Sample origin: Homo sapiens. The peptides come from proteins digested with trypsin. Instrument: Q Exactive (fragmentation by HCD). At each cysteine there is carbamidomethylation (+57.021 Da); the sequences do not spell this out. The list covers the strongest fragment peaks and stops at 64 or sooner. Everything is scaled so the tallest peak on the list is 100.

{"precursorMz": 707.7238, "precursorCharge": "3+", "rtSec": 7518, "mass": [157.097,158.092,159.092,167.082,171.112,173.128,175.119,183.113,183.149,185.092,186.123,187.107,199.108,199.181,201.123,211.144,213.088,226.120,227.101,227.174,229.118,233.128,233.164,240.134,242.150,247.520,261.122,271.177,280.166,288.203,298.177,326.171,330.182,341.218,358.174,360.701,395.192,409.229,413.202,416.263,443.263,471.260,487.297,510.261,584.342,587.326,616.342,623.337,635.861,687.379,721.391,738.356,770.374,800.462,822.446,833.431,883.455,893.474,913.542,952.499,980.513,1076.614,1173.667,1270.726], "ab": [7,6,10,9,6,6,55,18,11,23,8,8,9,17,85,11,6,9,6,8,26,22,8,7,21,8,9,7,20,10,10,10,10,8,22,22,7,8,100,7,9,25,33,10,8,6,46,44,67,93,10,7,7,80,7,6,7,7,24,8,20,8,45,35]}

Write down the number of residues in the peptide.
Length: 19 residues.

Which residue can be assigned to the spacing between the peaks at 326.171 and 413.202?
Gap 87.031: serine (S), residue mass 87.032.

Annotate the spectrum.
175.119 y1 +R | 288.203 y2 +L | 416.263 y3 +Q | 487.297 y4 +A | 616.342 y5 +E | 687.379 y6 +A | 800.462 y7 +L | 913.542 y8 +I | 1076.614 y9 +Y | 1173.667 y10 +P | 1270.726 y11 +P | 635.861 y11++ | 229.118 b2 +DL | 326.171 b3 +P | 413.202 b4 +S | 158.092 y1-NH3 | 271.177 y2-NH3 | 395.192 b4-H2O | 833.431 b8-H2O | 201.123 a2 | 298.177 a3 | 157.097 internal-PS-CO | 167.082 internal-PS-H2O | 183.149 internal-LP-CO | 185.092 internal-PS | 199.181 internal-IL-CO | 211.144 internal-LP | 213.088 internal-DP | 227.174 internal-IL | 233.128 internal-PY-CO | 242.150 internal-QL | 261.122 internal-PY | 358.174 internal-PPY | 471.260 internal-LPPY | 584.342 internal-PPYIL | 623.337 internal-PSLDPL

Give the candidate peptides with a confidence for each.
DLPSLDPLPPYILAEAQLR [99%]

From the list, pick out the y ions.
y1, y2, y3, y4, y5, y6, y7, y8, y9, y10 and y11.